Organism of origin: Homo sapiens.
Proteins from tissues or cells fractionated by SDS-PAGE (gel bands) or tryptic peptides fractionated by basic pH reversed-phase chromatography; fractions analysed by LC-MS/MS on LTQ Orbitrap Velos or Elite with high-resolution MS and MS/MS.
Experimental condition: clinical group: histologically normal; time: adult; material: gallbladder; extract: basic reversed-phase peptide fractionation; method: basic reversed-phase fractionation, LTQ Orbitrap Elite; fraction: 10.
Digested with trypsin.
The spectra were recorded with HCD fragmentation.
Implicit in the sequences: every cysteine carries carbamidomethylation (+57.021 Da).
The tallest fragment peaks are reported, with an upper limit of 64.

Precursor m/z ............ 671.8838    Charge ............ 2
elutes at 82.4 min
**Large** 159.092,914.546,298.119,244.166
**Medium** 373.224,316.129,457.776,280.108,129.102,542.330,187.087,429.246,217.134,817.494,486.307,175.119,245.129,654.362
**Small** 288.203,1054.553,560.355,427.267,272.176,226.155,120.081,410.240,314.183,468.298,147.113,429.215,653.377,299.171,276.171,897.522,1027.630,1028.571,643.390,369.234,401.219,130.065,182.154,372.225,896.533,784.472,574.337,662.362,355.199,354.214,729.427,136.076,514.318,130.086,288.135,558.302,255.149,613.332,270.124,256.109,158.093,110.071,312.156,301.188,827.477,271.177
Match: (ac)-SWIPFKIGQPK, 0.99
Theoretical neutral mass: 1341.7445 Da
Cleavages seen: 8 of 10
What each peak is:
147.113  y1
244.166  y2
372.225  y3
429.246  y4
542.330  y5
817.494  y7
914.546  y8
457.776  y8 2+
1027.630  y9
514.318  y9 2+
316.129  b2
429.215  b3
401.219  b6 2+
129.102  y1-H2O
130.086  y1-NH3
226.155  y2-H2O
354.214  y3-H2O
355.199  y3-NH3
897.522  y8-NH3
298.119  b2-H2O
288.135  a2
217.134  internal PF-CO
245.129  internal PF
276.171  internal FK
299.171  internal IGQ
373.224  internal PFK
427.267  internal KIGQ
486.307  internal IPFK
120.081  imm(F)
159.092  imm(W)